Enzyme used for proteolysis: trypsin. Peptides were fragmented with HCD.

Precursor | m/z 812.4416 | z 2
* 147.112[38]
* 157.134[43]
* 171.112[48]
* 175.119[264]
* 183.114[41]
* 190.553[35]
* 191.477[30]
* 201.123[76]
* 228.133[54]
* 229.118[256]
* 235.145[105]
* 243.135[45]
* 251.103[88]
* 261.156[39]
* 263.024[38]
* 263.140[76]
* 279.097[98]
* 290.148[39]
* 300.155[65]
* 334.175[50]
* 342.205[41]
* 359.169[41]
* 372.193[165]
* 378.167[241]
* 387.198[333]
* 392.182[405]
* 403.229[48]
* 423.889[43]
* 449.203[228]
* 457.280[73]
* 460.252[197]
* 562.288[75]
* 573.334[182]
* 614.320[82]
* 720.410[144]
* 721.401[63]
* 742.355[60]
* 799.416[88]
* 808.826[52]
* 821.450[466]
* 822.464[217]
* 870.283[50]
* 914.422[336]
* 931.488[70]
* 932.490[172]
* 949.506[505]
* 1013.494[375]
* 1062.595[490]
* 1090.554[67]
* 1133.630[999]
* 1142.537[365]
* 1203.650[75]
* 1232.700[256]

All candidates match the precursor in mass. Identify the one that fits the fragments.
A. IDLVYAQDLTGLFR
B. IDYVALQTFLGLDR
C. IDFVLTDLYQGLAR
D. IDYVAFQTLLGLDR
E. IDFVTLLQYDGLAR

The answer is IDYVALQTFLGLDR, option B.

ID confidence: 99%
Marked peaks: 171.112 -> internal VA, 175.119 -> y1, 201.123 -> a2, 229.118 -> b2, 235.145 -> internal YV-CO, 251.103 -> internal DY-CO, 263.140 -> internal YV, 279.097 -> internal DY, 290.148 -> y2, 334.175 -> internal YVA, 378.167 -> internal DYV, 392.182 -> b3, 403.229 -> y3, 449.203 -> internal DYVA, 460.252 -> y4, 562.288 -> b5, 573.334 -> y5, 720.410 -> y6, 821.450 -> y7, 932.490 -> y8-NH3, 949.506 -> y8, 1062.595 -> y9, 1133.630 -> y10, 1203.650 -> b11-H2O, 1232.700 -> y11